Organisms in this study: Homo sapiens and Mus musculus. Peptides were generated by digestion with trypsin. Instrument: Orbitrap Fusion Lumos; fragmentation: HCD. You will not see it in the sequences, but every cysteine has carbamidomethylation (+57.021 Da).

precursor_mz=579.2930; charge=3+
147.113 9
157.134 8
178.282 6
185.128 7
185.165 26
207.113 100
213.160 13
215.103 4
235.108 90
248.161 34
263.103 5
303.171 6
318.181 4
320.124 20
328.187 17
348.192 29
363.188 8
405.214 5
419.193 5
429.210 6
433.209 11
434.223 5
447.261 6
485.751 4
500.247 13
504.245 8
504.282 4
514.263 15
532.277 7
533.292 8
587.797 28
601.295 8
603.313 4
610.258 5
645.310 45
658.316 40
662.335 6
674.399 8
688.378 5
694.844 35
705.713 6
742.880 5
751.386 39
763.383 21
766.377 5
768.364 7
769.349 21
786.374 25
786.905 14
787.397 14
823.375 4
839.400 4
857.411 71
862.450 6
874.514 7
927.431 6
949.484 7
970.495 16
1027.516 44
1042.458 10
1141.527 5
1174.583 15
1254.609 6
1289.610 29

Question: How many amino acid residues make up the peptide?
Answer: Residue count: 16.

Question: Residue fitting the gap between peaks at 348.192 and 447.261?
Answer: Observed 99.069, residue mass 99.068, matched to valine (V).

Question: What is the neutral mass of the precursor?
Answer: Mass (neutral) 1734.857 Da, computed as (m/z − 1.00728) × 3.

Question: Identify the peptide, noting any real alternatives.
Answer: YALVDFGLAQGTHDTK (99%)

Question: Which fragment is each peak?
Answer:
y1: 147.113
int AL-CO: 157.134
int AL: 185.128
int LV-CO: 185.165
a2: 207.113
int LV: 213.160
int VD: 215.103
b2: 235.108
y2: 248.161
int DF: 263.103
int FGL: 318.181
int DFG: 320.124
int LVD: 328.187
b3: 348.192
y3: 363.188
int VDFG: 419.193
y8++: 429.210
int DFGL: 433.209
b4: 447.261
y9++: 485.751
y4: 500.247
y10++: 514.263
y11++: 587.797
y5: 601.295
y12++: 645.310
y6: 658.316
y13++: 694.844
y14-NH3++: 742.880
y14++: 751.386
b7: 766.377
y7-H2O: 768.364
y7-NH3: 769.349
y7: 786.374
y15++: 786.905
y8-H2O: 839.400
y8: 857.411
y9: 970.495
y10: 1027.516
y11: 1174.583
y12: 1289.610